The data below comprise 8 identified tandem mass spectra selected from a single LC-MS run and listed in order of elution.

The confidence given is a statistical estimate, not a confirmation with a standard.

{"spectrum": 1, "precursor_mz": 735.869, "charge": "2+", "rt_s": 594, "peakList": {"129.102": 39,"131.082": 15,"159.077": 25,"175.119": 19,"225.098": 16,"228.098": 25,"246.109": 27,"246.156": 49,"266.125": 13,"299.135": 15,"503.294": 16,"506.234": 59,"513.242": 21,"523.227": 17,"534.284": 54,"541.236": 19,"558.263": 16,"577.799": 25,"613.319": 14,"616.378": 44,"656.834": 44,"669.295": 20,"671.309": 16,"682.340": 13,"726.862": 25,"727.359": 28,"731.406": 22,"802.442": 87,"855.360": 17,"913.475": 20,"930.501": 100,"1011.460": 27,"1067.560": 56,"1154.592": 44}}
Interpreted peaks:
ion	m/z
a2	131.082
b2	159.077
y1	175.119
internal-SH	225.098
b3-H2O	228.098
b3	246.109
y2	246.156
internal-HQ	266.125
b4-H2O	299.135
y4	503.294
a6	513.242
b6-H2O	523.227
y9²⁺	534.284
b6	541.236
y10²⁺	577.799
y11²⁺	613.319
y5	616.378
y12²⁺	656.834
b7	669.295
prec-H2O²⁺	726.862
prec-NH3²⁺	727.359
y6	731.406
y7	802.442
b9	855.360
y8-NH3	913.475
y8	930.501
y9	1067.560
y10	1154.592
Rank 1: SASASHQADIKEAR
Estimated probability: 0.99
Not ruled out: nothing close
Mods: none
Formula: C59H99N21O23
Share of listed intensity explained: 84%
Measured neutral mass: 1469.723 Da
Order taken from the database: S1-A2, K11-E12

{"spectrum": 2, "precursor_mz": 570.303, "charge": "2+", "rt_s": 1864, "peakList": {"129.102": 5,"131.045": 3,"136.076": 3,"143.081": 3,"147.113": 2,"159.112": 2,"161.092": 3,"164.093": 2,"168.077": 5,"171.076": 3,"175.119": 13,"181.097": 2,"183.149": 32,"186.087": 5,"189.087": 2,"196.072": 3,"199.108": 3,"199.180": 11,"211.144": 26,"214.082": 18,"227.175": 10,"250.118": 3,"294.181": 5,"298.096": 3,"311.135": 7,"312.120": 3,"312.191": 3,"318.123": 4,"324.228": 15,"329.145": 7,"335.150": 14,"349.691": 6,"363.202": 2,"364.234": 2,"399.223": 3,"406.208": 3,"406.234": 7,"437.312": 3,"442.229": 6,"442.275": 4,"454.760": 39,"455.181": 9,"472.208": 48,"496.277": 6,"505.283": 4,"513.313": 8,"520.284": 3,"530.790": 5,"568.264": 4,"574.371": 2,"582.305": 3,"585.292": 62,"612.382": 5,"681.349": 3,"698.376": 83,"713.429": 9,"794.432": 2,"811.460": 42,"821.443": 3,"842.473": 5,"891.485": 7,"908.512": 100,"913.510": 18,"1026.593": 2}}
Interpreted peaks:
ion	m/z
b1	131.045
y1	175.119
internal-TP-H2O	181.097
internal-PL-CO	183.149
internal-TP	199.108
internal-LL-CO	199.180
internal-PL	211.144
b2-H2O	214.082
internal-LL	227.175
internal-TPL-H2O	294.181
internal-HC(+57.02)	298.096
b3-H2O	311.135
internal-TPL	312.191
y2-NH3	318.123
internal-PLL	324.228
b3	329.145
y2	335.150
y5²⁺	349.691
internal-LIH	364.234
y6²⁺	406.234
internal-PLLI	437.312
b4	442.229
y7²⁺	454.760
y3-NH3	455.181
y3	472.208
y8-H2O²⁺	496.277
y8²⁺	505.283
y4-NH3	568.264
internal-PLLIH	574.371
y4	585.292
y5-NH3	681.349
y5	698.376
y6-NH3	794.432
y6	811.460
y7-NH3	891.485
y7	908.512
Rank 1: (+43.01)-STPLLIHC(+57.02)R
Estimated probability: 0.99
Not ruled out: nothing close
Mods: carbamylation on the N-terminus and carbamidomethylation on C8
Formula: C48H82N16O14S
Share of listed intensity explained: 84%
Measured neutral mass: 1138.591 Da
Order taken from the database: none

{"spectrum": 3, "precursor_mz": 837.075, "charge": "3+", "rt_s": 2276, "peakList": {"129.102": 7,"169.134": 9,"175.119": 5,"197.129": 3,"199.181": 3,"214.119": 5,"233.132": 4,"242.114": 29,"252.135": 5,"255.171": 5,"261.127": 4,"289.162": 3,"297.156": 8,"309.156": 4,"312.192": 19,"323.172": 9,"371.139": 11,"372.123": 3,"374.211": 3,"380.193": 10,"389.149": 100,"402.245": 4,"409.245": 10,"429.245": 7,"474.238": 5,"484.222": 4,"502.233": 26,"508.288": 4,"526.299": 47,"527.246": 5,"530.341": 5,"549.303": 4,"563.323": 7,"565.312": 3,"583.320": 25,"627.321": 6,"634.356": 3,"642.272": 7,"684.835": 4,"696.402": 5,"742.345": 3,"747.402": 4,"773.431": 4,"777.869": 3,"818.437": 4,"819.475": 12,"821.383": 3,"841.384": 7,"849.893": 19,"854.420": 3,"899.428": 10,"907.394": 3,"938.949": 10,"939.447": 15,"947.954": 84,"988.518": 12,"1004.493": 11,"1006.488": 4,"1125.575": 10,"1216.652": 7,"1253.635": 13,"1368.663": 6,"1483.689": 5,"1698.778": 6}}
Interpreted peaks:
ion	m/z
internal-PV-CO	169.134
y1	175.119
internal-PV	197.129
y2	289.162
b3-H2O	371.139
b3-NH3	372.123
b3	389.149
y3	402.245
a4	474.238
b4-H2O	484.222
b4	502.233
internal-PVGSAD	527.246
y4	530.341
y11²⁺	627.321
y12²⁺	684.835
y13²⁺	742.345
y6	773.431
y14²⁺	777.869
y15²⁺	821.383
y16-NH3²⁺	841.384
y16²⁺	849.893
y17²⁺	899.428
y18-H2O²⁺	938.949
y18-NH3²⁺	939.447
y18²⁺	947.954
y8	988.518
y19²⁺	1004.493
y9	1125.575
y11	1253.635
y12	1368.663
y13	1483.689
y16	1698.778
Rank 1: (+43.01)-N(+0.98)VMLLPVGSADDGAHSQNEKLNR
Estimated probability: 0.99
Not ruled out: nothing close
Mods: carbamylation on the N-terminus and deamidation on N1
Formula: C103H169N33O38S
Share of listed intensity explained: 60%
Measured neutral mass: 2508.203 Da
Order taken from the database: N1-M3, G13-A14, S16-Q17, N18-E19

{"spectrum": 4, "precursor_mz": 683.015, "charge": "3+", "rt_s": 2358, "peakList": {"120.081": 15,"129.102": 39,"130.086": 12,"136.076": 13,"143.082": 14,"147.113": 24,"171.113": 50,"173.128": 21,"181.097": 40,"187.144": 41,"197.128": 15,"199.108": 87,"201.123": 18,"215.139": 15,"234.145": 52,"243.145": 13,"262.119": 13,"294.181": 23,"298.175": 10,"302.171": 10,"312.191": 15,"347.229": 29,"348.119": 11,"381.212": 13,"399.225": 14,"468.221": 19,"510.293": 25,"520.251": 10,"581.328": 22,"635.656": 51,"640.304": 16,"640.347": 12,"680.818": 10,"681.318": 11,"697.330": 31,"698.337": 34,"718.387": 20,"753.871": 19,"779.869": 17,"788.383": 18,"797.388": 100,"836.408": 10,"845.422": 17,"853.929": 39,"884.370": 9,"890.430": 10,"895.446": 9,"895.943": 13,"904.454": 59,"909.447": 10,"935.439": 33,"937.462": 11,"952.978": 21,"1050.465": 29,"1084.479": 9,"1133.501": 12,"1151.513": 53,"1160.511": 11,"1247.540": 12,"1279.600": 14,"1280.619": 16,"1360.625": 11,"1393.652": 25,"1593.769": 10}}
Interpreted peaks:
ion	m/z
y1-H2O	129.102
y1-NH3	130.086
imm(Y)	136.076
b1	143.082
y1	147.113
internal-PT-CO	171.113
internal-IS-CO	173.128
internal-PT-H2O	181.097
internal-TI-CO	187.144
internal-TI-H2O	197.128
internal-PT	199.108
internal-IS	201.123
internal-TI	215.139
y2	234.145
internal-NK	243.145
internal-PTI-H2O	294.181
internal-TIS	302.171
internal-PTI	312.191
y3	347.229
internal-PTIS	399.225
y8²⁺	468.221
y4	510.293
y5	581.328
y17³⁺	635.656
y11²⁺	640.304
y12²⁺	697.330
y6	718.387
y13²⁺	753.871
y14-H2O²⁺	788.383
y14²⁺	797.388
y15-NH3²⁺	845.422
y15²⁺	853.929
y16-H2O²⁺	895.446
y16-NH3²⁺	895.943
y16²⁺	904.454
y8	935.439
y17²⁺	952.978
y9	1050.465
y10-H2O	1133.501
y10	1151.513
y11	1279.600
y12	1393.652
y14	1593.769
Rank 1: (+43.01)-VPTISINKTDGC(+57.02)HAYLSK
Estimated probability: 0.99
Not ruled out: nothing close
Mods: carbamylation on the N-terminus and carbamidomethylation on C12
Formula: C88H143N25O29S
Share of listed intensity explained: 82%
Measured neutral mass: 2046.023 Da
Order taken from the database: G11-C12

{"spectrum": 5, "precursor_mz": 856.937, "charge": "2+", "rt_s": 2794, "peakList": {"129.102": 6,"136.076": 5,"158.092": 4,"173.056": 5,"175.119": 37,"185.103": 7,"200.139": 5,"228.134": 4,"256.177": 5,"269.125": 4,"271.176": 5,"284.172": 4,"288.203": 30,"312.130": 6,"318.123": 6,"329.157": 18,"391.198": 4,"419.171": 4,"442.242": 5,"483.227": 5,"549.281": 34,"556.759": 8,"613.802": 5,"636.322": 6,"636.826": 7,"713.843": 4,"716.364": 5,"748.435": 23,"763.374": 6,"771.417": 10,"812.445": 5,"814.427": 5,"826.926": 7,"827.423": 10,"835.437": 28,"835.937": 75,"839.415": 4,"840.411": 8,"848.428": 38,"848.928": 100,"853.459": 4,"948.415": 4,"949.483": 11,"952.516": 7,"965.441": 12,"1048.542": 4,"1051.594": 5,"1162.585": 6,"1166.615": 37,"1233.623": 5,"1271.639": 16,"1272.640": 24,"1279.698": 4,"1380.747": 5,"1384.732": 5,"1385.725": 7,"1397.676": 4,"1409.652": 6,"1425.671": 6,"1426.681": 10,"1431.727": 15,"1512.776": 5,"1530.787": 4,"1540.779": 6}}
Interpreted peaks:
ion	m/z
y1-NH3	158.092
b1	173.056
y1	175.119
y2-NH3	271.176
y2	288.203
b2-NH3	312.130
b2	329.157
b3	442.242
b8²⁺	483.227
b9²⁺	556.759
y11²⁺	636.322
y11²⁺+i	636.826
y6	748.435
prec-NH3²⁺	848.428
b8-NH3	948.415
b8	965.441
y11	1271.639
y11+i	1272.640
y12	1384.732
y12+i	1385.725
a12	1397.676
b12	1425.671
Rank 1: (+43.01)-ERLPSHSDFLAELR
Estimated probability: 0.99
Not ruled out: nothing close
Mods: carbamylation on the N-terminus
Formula: C74H117N23O24
Share of listed intensity explained: 36%
Measured neutral mass: 1711.859 Da
Order taken from the database: P4-D8, L10-E12

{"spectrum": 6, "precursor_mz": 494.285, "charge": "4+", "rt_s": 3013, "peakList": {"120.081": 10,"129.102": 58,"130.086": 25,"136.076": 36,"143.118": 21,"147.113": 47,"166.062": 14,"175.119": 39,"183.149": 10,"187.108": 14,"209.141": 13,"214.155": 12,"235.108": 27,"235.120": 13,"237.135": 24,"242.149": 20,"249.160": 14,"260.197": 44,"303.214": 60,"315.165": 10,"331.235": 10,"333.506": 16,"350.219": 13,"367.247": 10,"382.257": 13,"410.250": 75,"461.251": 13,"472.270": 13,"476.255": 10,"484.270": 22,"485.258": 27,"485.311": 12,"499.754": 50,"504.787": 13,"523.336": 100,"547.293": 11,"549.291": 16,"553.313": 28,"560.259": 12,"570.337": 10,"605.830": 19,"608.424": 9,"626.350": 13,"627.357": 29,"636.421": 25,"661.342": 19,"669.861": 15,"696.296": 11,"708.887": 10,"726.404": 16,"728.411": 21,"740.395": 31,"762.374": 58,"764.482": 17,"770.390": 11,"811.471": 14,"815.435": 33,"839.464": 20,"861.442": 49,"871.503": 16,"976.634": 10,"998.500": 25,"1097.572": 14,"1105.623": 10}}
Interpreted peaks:
ion	m/z
y1	175.119
internal-VS	187.108
internal-VH-CO	209.141
internal-LQ-CO	214.155
internal-VH	237.135
internal-LQ	242.149
y2	303.214
internal-VSQ	315.165
y8³⁺	333.506
internal-LVH	350.219
a3	382.257
b3	410.250
y8²⁺	499.754
b4	523.336
y9²⁺	549.291
y10²⁺	605.830
a5	608.424
b5	636.421
y11-NH3²⁺	661.342
y11²⁺	669.861
y12²⁺	726.404
y6	762.374
b6	764.482
y7	861.442
b8	976.634
y8	998.500
y9	1097.572
Rank 1: (+43.01)-RPLILQLVHVSQEDKR
Estimated probability: 0.99
Not ruled out: nothing close
Mods: carbamylation on the N-terminus
Formula: C86H148N28O25
Share of listed intensity explained: 51%
Measured neutral mass: 1973.111 Da
Order taken from the database: R1-L3, S11-D14

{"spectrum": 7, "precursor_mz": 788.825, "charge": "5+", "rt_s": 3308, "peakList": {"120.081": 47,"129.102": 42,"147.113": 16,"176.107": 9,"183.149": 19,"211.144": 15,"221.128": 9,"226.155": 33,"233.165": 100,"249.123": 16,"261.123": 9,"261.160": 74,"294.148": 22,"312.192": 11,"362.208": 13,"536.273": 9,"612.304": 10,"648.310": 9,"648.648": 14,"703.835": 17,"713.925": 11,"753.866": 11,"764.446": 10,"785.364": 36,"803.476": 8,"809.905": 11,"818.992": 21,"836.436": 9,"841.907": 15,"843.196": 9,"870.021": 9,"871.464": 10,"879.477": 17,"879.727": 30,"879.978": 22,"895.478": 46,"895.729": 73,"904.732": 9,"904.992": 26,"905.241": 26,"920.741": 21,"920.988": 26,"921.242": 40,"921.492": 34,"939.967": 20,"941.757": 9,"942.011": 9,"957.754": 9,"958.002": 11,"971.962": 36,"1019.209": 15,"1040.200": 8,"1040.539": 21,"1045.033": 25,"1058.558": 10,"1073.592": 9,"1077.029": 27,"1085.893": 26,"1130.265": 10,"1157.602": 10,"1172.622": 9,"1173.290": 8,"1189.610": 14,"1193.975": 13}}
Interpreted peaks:
ion	m/z
imm(F)	120.081
y1-H2O	129.102
y1	147.113
a2	233.165
b2	261.160
y2	294.148
internal-TPL	312.192
b3	362.208
y4	536.273
y17³⁺	648.310
y17³⁺+i	648.648
y13²⁺	703.835
y14²⁺	785.364
y15-CH4SO²⁺	809.905
y15²⁺	841.907
y17-CH4SO²⁺	939.967
y17²⁺	971.962
y27³⁺	1040.200
y27³⁺+i	1040.539
y19-CH4SO²⁺	1045.033
b28³⁺	1073.592
y19²⁺	1077.029
y28³⁺	1085.893
y21-CH4SO²⁺	1157.602
y21²⁺	1189.610
Rank 1: IFTPLLHQIELEKPKPIPYIYGSRGPTEADELM(+15.99)K
Estimated probability: 0.90
Not ruled out: nothing close
Mods: oxidation on M33
Formula: C182H287N43O52S
Share of listed intensity explained: 48%
Measured neutral mass: 3939.089 Da
Order taken from the database: I1-F2, P4-L6, Q8-K13, P14-K15, P16-I17, P18-Y19, G22-E28, A29-D30, E31-L32

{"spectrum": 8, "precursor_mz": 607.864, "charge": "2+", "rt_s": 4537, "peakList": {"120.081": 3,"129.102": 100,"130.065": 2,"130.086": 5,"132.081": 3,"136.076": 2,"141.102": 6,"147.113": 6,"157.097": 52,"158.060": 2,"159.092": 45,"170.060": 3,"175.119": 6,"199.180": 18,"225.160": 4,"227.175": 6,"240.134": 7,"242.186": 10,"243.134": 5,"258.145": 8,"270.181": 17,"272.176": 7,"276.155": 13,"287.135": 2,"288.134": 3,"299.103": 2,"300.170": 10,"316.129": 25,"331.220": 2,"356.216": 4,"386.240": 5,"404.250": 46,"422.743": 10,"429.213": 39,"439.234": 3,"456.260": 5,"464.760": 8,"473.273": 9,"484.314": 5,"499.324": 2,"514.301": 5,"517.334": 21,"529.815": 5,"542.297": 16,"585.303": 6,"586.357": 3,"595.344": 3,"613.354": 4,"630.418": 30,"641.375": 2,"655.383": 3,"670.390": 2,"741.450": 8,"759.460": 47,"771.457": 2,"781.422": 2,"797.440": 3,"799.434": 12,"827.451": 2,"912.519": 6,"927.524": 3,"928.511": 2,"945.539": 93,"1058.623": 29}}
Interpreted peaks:
ion	m/z
a1	129.102
y1-NH3	130.086
y1	147.113
b1	157.097
imm(W)	159.092
internal-LI-CO	199.180
internal-LI	227.175
a2	242.186
internal-EL	243.134
y2-H2O	258.145
b2	270.181
internal-IW-CO	272.176
y2	276.155
internal-WE-CO	288.134
internal-IW	300.170
internal-WE	316.129
internal-ELI	356.216
y3-H2O	386.240
y3	404.250
internal-IWE	429.213
b3	456.260
y7-NH3²⁺	464.760
y7²⁺	473.273
internal-ELIK	484.314
y4-H2O	499.324
y4	517.334
y8²⁺	529.815
internal-IWEL	542.297
b4	585.303
y5	630.418
y6-H2O	741.450
y6	759.460
y7-H2O	927.524
y7-NH3	928.511
y7	945.539
y8	1058.623
Rank 1: (+43.01)-IIWELIKEK
Estimated probability: 0.99
Not ruled out: nothing close
Mods: carbamylation on the N-terminus
Formula: C58H95N13O15
Share of listed intensity explained: 87%
Measured neutral mass: 1213.713 Da
Order taken from the database: none

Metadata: Source species: Homo sapiens. Sample conditions: clinical group: histologically normal; time: adult; material: natural killer cells; extract: basic reversed-phase peptide fractionation; method: basic reversed-phase fractionation, LTQ Orbitrap Elite; fraction: 04. Proteins were subjected to digestion with trypsin. The experiment used HCD for fragmentation.